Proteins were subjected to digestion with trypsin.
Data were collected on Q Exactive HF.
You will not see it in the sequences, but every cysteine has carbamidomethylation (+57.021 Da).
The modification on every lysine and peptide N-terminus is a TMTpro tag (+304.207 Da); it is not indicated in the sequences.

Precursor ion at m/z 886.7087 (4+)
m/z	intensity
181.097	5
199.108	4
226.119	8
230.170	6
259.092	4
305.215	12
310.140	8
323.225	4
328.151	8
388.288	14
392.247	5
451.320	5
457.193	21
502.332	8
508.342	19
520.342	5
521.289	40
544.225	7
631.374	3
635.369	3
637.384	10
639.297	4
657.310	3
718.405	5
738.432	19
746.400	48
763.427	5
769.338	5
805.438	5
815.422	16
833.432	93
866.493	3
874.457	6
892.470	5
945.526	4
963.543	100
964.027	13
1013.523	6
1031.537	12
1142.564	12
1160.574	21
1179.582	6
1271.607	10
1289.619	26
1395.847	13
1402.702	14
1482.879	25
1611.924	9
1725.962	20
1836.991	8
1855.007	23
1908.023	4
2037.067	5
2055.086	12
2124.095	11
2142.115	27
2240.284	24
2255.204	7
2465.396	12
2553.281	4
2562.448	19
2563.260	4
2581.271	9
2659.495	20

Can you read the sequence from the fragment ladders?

Charge 4+ and m/z 886.7087 put the neutral mass of the precursor at 3542.806 Da.

y fragments, read from the C-terminus, starting with one water and one proton (19.018):
y1 451.320: +432.302 = K(+304.21)
y2 508.342: +57.022 = G
y3 637.384: +129.042 = E
y4 738.432: +101.048 = T
y5 866.493: +128.061 = Q
y6 963.543: +97.050 = P
y7 1395.847: +432.304 = K(+304.21)
y8 1482.879: +87.032 = S
y9 1611.924: +129.045 = E
y10 1725.962: +114.038 = N
y11 1855.007: +129.045 = E
y13 2055.086: +200.079 = a gap that fits A + E (order open)
y14 2142.115: +87.029 = S
y15 2255.204: +113.089 = L/I
Step from the final y ion to the whole peptide (MH+): 1288.61 = a gap that this step does not resolve

Beginning at a proton (1.007), read the b ions from the N-terminus:
b1 392.247: +391.240 = S with the terminal +304.21
b2 521.289: +129.042 = E
b4 746.400: +225.111 = a gap that fits P + Q (order open)
b5 833.432: +87.032 = S
b7 1031.537: +198.105 = a gap that fits P + T (order open)
b8 1160.574: +129.037 = E
b9 1289.619: +129.045 = E
b10 1402.702: +113.083 = L/I
b 2581.271: +1178.569 = a gap that this step does not resolve

From these steps alone: SE<225.111>S<198.105>EELS<200.079>ENESKPQTEGK. L is written for L/I.

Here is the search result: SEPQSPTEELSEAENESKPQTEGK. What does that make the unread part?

- PQ: calculated 225.111, observed 225.111
- PT: calculated 198.100, observed 198.105
- EA: calculated 200.080, observed 200.079
The whole peptide comes to 3542.805 Da, against 3542.806 measured.

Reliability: 99%
Assignments: 963.543 y6; 833.432 b5; 746.400 b4; 521.289 b2; 2142.115 y14; 1289.619 b9; 1482.879 y8; 1855.007 y11; 457.193 int PTEE; 1160.574 b8; 1725.962 y10; 738.432 y4; 508.342 y2; 815.422 b5-H2O; 1402.702 b10; 1395.847 y7; 1142.564 b8-H2O; 1031.537 b7; 2055.086 y13; 305.215 whole tag; 2124.095 y14-H2O; 637.384 y3; 1271.607 b9-H2O; 1611.924 y9; 2581.271 b18; 226.119 int PQ; 502.332 int SK-H2O; 1836.991 y11-H2O; 328.151 int PTE; 310.140 int PTE-H2O; 2255.204 y15; 1013.523 b7-H2O; 392.247 b1; 718.405 a4; 520.342 int SK; 763.427 int NESK; 451.320 y1; 805.438 a5; 2037.067 y13-H2O; 181.097 int PT-H2O; 945.526 y6-H2O; 1908.023 y12-H2O; 2553.281 a18; 199.108 int PT; 259.092 int EE; 2563.260 b18-H2O; 866.493 y5; 657.310 int PTEELS